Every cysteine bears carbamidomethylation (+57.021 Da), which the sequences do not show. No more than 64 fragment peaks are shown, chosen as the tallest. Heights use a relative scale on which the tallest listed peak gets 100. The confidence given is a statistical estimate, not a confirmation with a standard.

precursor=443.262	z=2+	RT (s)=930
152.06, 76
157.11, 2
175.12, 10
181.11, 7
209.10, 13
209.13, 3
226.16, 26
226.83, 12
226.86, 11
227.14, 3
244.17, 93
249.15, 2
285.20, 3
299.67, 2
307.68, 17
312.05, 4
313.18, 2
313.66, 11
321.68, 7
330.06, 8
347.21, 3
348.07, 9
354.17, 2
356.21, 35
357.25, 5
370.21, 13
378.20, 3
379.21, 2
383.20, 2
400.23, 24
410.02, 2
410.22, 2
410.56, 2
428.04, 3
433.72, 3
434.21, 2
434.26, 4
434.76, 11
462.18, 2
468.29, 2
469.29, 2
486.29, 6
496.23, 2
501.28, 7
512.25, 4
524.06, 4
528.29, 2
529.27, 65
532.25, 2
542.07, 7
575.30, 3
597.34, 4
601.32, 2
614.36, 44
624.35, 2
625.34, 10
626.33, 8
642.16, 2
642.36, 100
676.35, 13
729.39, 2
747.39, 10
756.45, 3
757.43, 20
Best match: RKDELPK
Probability: 0.99
Chemical formula: C38H68N12O12 | Intensity explained: 54% | Backbone bonds with an ion: 5 of 6 | From protein: Small ribosomal subunit protein uS8 (rpsH, P0A7W9) | Organism: Escherichia coli | Observed mass: 884.509 Da | Order not shown by the fragments: R1-K2
Labelled peaks: 226.16 (y(2)-H2O); 227.14 (y(2)-NH3); 244.17 (y(2)); 285.20 (b(2)); 321.68 (b(5) 2+); 357.25 (y(3)); 370.21 (b(6) 2+); 383.20 (b(3)-NH3); 400.23 (b(3)); 434.26 (p-H2O 2+); 486.29 (y(4)); 501.28 (a(4)); 512.25 (b(4)-NH3); 529.27 (b(4)); 601.32 (y(5)); 614.36 (a(5)); 624.35 (b(5)-H2O); 642.36 (b(5))

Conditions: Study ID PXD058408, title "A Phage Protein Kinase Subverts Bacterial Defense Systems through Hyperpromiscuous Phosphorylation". Derived from Escherichia coli. Sample conditions: material: cells. Proteins were subjected to digestion with trypsin. How were the ions fragmented? By HCD.